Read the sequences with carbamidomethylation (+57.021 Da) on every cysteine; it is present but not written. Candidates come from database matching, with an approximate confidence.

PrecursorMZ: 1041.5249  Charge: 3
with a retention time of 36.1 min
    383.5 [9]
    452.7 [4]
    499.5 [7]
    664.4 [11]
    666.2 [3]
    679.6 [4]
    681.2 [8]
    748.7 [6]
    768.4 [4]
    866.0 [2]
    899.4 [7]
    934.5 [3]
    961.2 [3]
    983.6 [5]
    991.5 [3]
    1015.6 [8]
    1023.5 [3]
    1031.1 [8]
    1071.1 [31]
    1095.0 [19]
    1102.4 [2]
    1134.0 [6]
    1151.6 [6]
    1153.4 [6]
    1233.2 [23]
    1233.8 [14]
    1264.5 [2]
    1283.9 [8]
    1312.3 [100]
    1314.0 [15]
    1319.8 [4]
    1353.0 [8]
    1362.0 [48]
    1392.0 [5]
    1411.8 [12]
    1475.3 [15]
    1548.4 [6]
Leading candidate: TAQVVGTYNAGETVYYN[Deamidated]GKITTGGTTWLR [30%] or TAQVVGTYNAGETVYYNGKITTGGTTWLR isolated at M+1 [30%] or anything else [40%]
Observed mass: 3121.553 Da
Fragment annotation for the first candidate: 383.5 b4-NH3; 499.5 b5; 934.5 b9; 1031.1 y18++; 1095.0 y20++; 1233.8 y11 or y22++; 1312.3 y24++; 1362.0 y25++; 1392.0 b14; 1411.8 y26++

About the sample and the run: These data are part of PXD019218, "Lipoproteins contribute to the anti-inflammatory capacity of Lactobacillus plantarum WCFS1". The sample was sourced from Lactiplantibacillus plantarum WCFS1. Lactobacillus plantarum WCFS1 wild type and its lgt (prolipoprotein diacylglyceryl transferase) deletion mutant were compared by proteomics of culture supernatant proteins. The aim was to see how loss of lipoprotein acylation changes the secreted proteins, including release of lipoproteins. Sample conditions: strain: WCFS1; material: culture supernatant proteins; medium: chemically defined medium; extract: TCA precipitation, SDS-PAGE gel slices; genotype: lgt deletion mutant; fraction: gel slice 2. Enzyme: trypsin. Peptides were fragmented with CID and the spectra were recorded on LTQ Orbitrap. MS2 resolution: low (0.5 m/z tolerance).